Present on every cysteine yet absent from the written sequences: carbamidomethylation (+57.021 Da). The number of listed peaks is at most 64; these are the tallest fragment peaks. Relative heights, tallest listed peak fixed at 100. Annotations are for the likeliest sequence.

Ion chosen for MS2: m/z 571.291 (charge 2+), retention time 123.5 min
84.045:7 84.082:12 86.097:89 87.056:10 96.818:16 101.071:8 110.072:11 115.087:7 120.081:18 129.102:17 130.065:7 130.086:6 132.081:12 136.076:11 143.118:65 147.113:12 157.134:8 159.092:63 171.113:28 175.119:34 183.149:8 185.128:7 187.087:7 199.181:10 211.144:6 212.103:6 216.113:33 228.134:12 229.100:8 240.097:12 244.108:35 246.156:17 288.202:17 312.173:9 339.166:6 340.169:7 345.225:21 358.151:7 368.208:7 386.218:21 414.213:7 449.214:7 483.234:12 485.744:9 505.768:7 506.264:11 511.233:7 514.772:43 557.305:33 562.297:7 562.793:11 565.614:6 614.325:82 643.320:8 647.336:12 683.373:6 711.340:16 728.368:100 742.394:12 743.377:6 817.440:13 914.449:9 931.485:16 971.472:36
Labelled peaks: 175.119 is y1 | 246.156 is y2 | 345.225 is y3 | 557.305 is y5 | 614.325 is y6 | 728.368 is y7 | 914.449 is y8 | 971.472 is y9 | 171.113 is b2 | 228.134 is b3 | 414.213 is b4 | 711.340 is y7-NH3 | 449.214 is y8-NH3 2+ | 511.233 is b5-NH3 | 143.118 is a2 | 386.218 is a4 | 216.113 is internal GW-CO | 244.108 is internal GW | 358.151 is internal GWN | 86.097 is imm L/I | 87.056 is imm N | 159.092 is imm W
Match: GLGWNGPDVAR 99%
PTMs: none; Calculated monoisotopic mass: 1140.5676 Da; Bond coverage: 8 of 10; Precursor neutral mass: 1140.567 Da; Stretches of unproven order: G1-L2, P7-D8

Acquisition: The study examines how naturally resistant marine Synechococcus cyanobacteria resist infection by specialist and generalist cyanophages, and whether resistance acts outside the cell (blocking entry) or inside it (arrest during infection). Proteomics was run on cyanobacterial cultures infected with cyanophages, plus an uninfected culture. The sample: organism: Synechococcus; treatment: uninfected. For digestion, trypsin was used. Setup: Q Exactive, HCD.